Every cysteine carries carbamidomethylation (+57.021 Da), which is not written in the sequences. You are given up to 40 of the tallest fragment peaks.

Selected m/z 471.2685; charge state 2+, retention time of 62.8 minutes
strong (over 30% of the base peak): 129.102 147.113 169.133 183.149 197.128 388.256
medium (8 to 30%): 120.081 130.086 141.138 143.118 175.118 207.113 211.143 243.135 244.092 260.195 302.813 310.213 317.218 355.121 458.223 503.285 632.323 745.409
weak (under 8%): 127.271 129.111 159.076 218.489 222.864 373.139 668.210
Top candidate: VPIDEQLK
How sure: 98%
Other possibilities: -
Modified residues: none | Calculated mass: 940.5229 Da | From protein: DNA polymerase III, chi subunit (holC, B4F2N0) | Species: Proteus mirabilis | Precursor neutral mass: 940.522 Da | Specificity: one end was not made by the enzyme | Residues the ladder does not order: V1-P2, D4-E5
Assignments: y1-H2O = 129.102, y1-NH3 = 130.086, y1 = 147.113, a2 = 169.133, internal PI-CO = 183.149, b2 = 197.128, internal PI = 211.143, y2 = 260.195, b3 = 310.213, y3 = 388.256, y5 = 632.323, y6 = 745.409

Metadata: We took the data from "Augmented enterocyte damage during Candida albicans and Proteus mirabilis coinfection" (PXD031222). Species listed for the study: Candida albicans and Proteus mirabilis HI4320. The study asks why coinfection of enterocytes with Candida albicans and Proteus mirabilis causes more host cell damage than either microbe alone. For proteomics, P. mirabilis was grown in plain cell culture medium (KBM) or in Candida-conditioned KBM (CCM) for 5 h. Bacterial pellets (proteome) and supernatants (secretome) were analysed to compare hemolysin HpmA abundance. Peptides were produced with trypsin as the protease. The instrument was Q Exactive HF.